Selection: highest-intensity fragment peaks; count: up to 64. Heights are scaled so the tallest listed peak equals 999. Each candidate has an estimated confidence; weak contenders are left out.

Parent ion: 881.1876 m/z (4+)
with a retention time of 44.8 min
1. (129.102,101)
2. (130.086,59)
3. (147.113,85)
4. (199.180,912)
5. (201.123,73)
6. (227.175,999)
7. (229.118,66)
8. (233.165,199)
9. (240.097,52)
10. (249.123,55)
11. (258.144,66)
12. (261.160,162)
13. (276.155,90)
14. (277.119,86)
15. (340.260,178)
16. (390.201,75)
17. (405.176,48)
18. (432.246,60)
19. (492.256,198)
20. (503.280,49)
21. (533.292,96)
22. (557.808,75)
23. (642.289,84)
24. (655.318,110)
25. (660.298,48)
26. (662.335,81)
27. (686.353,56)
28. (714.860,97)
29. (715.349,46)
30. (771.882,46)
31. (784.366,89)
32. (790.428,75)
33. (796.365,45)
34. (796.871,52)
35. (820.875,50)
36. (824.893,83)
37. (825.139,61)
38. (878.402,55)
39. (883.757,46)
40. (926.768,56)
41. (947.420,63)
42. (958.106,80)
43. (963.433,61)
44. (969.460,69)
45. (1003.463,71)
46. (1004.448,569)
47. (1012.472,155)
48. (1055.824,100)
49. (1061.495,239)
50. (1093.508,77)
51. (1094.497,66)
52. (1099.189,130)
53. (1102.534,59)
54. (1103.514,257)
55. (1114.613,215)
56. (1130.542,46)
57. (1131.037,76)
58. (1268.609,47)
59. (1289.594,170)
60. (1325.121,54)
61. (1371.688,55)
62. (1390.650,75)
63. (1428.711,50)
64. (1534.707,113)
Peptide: IIIFEQENFQGHSH(cam)ELNGPC(cam)PNLKETGVEK
How sure: unlikely, 30%
Runners-up: IIIFEQENFQGH(cam)SHELNGPC(cam)PNLKETGVEK (unlikely, 30%); IIIFEQENFQGHSHE(cam)LNGPC(cam)PNLKETGVEK (unlikely, 10%)
These differ only in where the modification sits.
Neutral mass: 3520.721 Da
Explained peaks under the best match: 147.113 is y1, 276.155 is y2, 432.246 is y4, 533.292 is y5, 662.335 is y6, 790.428 is y7, 1114.613 is y10, 557.808 is y10(2+), 1371.688 is y12, 686.353 is y12(2+), 1428.711 is y13, 714.860 is y13(2+), 771.882 is y14(2+), 1130.542 is y20(2+), 1325.121 is y23(2+), 883.757 is y23(3+), 926.768 is y24(3+), 969.460 is y25(3+), 1012.472 is y26(3+), 1061.495 is y27(3+), 796.365 is y27(4+), 1099.189 is y28(3+), 227.175 is b2, 340.260 is b3, 129.102 is y1-18, 130.086 is y1-17, 258.144 is y2-18, 1093.508 is y19-17(2+), 199.180 is a2, 201.123 is internal VE-28, 229.118 is internal VE, 233.165 is internal IF-28, 249.123 is internal FE-28, 261.160 is internal IF, 277.119 is internal FE, 390.201 is internal IFE, 405.176 is internal FEQ, 1131.037 is y20(2+) M+1

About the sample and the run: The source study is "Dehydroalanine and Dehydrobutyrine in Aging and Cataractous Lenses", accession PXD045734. Species of origin: Homo sapiens. Sample conditions: material: lens fiber cells; extract: urea-insoluble fraction; lens region: cortex. Protein digestion was performed with trypsin. Precursors were fragmented using HCD; instrument: Q Exactive.